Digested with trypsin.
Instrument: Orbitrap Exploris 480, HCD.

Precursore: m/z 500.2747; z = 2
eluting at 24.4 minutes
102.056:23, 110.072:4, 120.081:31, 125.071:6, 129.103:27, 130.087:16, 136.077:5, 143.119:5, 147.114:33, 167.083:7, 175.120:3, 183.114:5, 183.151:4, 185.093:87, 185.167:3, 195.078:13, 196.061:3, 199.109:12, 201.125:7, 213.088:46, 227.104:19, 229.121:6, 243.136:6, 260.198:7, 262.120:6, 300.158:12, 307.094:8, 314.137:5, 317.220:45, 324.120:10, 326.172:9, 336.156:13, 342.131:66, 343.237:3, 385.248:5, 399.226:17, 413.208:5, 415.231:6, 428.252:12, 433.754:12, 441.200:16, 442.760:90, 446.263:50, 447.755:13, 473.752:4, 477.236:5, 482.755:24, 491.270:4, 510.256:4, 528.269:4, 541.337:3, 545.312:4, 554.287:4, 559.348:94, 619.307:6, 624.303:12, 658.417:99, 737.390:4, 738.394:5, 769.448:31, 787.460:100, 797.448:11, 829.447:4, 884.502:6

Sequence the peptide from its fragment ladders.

The neutral mass calculated from the precursor m/z 500.2747 and charge 2+ is 998.535 Da.

Start at 19.018 (water plus a proton) and follow the y series from the C-terminus:
y1 147.114: +128.096 = K
y2 260.198: +113.084 = L/I
y3 317.220: +57.022 = G
y4 446.263: +129.043 = E
y5 559.348: +113.085 = L/I
y6 658.417: +99.069 = V
y7 787.460: +129.043 = E
Delta (MH+ - last y): 212.08 = a gap that may be D + P (this step gives no order)

The b ions, taken from the N-terminus, build up from a proton (1.007):
b2 213.088: +212.081 = a gap that may be D + P (this step gives no order)
b3 342.131: +129.043 = E
b4 441.200: +99.069 = V
b5 554.287: +113.087 = L/I

Result: [212.081 Da]EVLEGLK, incomplete where a mass is shown. Leu and Ile weigh the same, so both are written L.

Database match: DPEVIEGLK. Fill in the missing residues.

212.081: DP, 212.080 by calculation
The whole peptide comes to 998.528 Da, against 998.535 measured.

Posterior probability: 0.99
Matched peaks: 147.114 [y1]; 260.198 [y2]; 317.220 [y3]; 446.263 [y4]; 559.348 [y5]; 658.417 [y6]; 787.460 [y7]; 442.760 [y8++]; 213.088 [b2]; 342.131 [b3]; 441.200 [b4]; 554.287 [b5]; 129.103 [y1-H2O]; 130.087 [y1-NH3]; 428.252 [y4-H2O]; 541.337 [y5-H2O]; 769.448 [y7-H2O]; 433.754 [y8-H2O++]; 195.078 [b2-H2O]; 324.120 [b3-H2O]; 185.093 [a2]; 314.137 [a3]; 413.208 [a4]; 491.270 [p-H2O++]; 199.109 [int. PE-CO]; 201.125 [int. EV-CO]; 227.104 [int. PE]; 229.121 [int. EV]; 243.136 [int. IE]; 300.158 [int. IEG]; 326.172 [int. PEV]; 399.226 [int. VIEG]; 102.056 [Imm-E]